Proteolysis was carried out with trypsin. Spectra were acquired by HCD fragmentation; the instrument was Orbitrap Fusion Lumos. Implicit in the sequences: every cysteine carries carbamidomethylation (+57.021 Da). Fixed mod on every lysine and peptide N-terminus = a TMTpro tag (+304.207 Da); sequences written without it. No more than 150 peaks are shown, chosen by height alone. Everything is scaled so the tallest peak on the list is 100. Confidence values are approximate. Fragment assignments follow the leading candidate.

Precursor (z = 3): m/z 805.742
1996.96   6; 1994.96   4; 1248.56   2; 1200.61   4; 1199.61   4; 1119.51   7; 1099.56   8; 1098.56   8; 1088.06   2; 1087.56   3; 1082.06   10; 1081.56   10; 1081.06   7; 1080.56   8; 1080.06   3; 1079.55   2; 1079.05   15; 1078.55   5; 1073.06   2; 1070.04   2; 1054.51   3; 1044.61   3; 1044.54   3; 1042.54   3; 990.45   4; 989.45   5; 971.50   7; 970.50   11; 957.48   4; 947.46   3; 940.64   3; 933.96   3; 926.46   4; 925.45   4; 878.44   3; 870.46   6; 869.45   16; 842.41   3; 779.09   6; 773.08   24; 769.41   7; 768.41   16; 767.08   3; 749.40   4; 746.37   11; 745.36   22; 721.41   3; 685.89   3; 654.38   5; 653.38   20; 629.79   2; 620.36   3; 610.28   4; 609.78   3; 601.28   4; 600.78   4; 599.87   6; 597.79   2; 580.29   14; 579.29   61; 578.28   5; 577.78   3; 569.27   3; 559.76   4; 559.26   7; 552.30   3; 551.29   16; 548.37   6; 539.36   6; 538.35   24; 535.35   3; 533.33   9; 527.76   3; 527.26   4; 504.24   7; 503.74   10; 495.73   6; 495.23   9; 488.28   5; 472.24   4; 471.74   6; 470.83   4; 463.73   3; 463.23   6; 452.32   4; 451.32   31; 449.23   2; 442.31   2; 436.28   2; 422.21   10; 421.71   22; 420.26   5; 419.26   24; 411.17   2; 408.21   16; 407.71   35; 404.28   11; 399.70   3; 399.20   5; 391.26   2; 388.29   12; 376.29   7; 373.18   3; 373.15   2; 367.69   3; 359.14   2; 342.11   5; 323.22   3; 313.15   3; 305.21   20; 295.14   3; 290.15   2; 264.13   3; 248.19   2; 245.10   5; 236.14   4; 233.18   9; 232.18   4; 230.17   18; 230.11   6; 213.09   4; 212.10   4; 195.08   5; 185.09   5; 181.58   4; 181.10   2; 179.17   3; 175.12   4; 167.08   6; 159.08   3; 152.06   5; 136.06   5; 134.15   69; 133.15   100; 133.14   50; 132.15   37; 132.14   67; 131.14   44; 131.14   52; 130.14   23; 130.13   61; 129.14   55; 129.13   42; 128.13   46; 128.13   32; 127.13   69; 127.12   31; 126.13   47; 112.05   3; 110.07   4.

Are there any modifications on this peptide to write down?
Yes - phosphorylation on S6.

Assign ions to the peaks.
y1: 451.32
y2²⁺: 442.31
y3: 940.64
y3²⁺: 470.83
y4²⁺: 535.35
y5²⁺: 599.87
y7²⁺: 685.89
b1: 404.28
b2: 533.33
b3: 620.36
b4: 749.40
b5: 878.44
y12-H3PO4²⁺: 957.48
b6-H3PO4: 947.46
b8-H3PO4: 1119.51
b9-H3PO4: 1248.56
b12-H3PO4²⁺: 933.96
a1: 376.29
a4: 721.41
precursor-H3PO4³⁺: 773.08
intact tag: 305.21
reporter ion: 126.13
reporter ion: 127.12
reporter ion: 127.13
reporter ion: 128.13
reporter ion: 128.13
reporter ion: 129.13
reporter ion: 129.14
reporter ion: 130.13
reporter ion: 130.14
reporter ion: 131.14
reporter ion: 131.14
reporter ion: 132.14
reporter ion: 132.15
reporter ion: 133.14
reporter ion: 133.15
reporter ion: 134.15
y1 isotope: 452.32

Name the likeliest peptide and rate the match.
{"VESEES(ph)GDEEGKK": "99%"}

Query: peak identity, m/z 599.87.
The peak at m/z 599.87 belongs to y5²⁺, i.e. the last 5 residues (EEGKK), charge 2+.